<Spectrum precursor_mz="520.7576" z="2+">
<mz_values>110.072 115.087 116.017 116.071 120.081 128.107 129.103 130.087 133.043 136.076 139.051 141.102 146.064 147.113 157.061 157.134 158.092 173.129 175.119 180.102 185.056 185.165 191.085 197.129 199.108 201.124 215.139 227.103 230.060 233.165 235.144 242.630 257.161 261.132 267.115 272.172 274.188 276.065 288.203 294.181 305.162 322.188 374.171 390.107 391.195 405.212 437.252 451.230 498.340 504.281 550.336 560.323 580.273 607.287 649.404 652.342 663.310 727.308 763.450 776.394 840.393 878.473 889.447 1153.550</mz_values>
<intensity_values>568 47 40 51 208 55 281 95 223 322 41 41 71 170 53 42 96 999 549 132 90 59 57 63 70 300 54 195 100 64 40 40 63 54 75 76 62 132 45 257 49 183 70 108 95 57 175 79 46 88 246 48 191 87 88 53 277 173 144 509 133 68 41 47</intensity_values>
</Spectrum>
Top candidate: TVIM(ox)EEFR (very high, 99%)
Modified residues: oxidation on M4 | Formula: C45H73N11O15S | Theoretical neutral mass: 1039.5008 Da | Precursor mass error: -0.2 ppm | Explained intensity: 41% | Bond coverage: 6 of 7 | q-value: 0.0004
Fragment assignments:
175.12: y1
322.19: y2
451.23: y3
580.27: y4
727.31: y5
840.39: y6
201.12: b2
158.09: y1-NH3
305.16: y2-NH3
663.31: y5-CH4SO
776.39: y6-CH4SO
173.13: a2
120.08: immonium F

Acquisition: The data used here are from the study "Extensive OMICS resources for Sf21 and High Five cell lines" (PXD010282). The study covers Spodoptera frugiperda and Trichoplusia ni. Sample details: strain: Sf21; material: cells; extract: tryptic peptides, high pH reversed-phase prefractionated; method: MaxQuant Andromeda peak list, HCD FTMS. Cleaved with trypsin. Charge deconvolution was applied to those fragments whose charge was readable.